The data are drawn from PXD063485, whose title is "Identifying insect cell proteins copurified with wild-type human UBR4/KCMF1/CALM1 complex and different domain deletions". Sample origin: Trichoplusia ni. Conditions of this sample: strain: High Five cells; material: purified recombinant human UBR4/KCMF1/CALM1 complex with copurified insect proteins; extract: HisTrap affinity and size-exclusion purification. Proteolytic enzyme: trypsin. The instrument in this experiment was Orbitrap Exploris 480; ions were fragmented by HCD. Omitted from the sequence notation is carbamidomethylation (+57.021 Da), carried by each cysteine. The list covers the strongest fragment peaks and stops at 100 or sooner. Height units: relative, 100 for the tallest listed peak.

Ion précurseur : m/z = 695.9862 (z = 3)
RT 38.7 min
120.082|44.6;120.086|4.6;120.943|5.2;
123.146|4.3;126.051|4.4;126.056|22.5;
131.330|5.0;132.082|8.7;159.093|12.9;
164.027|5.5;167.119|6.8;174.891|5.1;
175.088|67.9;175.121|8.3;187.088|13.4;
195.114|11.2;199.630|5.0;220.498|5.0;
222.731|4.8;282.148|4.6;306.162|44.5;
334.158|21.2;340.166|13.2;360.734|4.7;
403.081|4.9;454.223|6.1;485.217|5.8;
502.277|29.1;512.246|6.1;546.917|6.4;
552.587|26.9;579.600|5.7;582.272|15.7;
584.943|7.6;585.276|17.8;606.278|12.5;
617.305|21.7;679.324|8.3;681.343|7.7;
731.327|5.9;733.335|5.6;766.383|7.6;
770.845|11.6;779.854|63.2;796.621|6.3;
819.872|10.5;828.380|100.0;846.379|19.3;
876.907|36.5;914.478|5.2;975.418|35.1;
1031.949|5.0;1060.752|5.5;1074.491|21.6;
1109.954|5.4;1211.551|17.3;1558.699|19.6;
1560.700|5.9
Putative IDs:
1) FWPPPSYHVENDDNVNR [secure]
Formula: C94H128N26O29
Monoisotopic mass: 2084.9341 Da
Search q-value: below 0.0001
Species: Trichoplusia ni
Peak annotations:
y1 +R	175.12
y4 +NVN	502.28
y5 +D	617.31
y7 +ND	846.38
y8 +E	975.42
y9 +V	1074.49
y10 +H	1211.55
y10²⁺	606.28
y12²⁺ +SY	731.33
y13 +P	1558.70
y13²⁺	779.85
y14²⁺ +P	828.38
y14³⁺	552.59
y15²⁺ +P	876.91
y15³⁺	584.94
b2 +FW	334.16
y13-H2O²⁺	770.85
y14-NH3²⁺	819.87
a2	306.16
PP-CO internal	167.12
PP internal	195.11
PPS internal	282.15
PSYH internal	485.22
PPSYH internal	582.27
PPPSYH internal	679.32
PPSYHV internal	681.34
immonium F	120.08
immonium W	159.09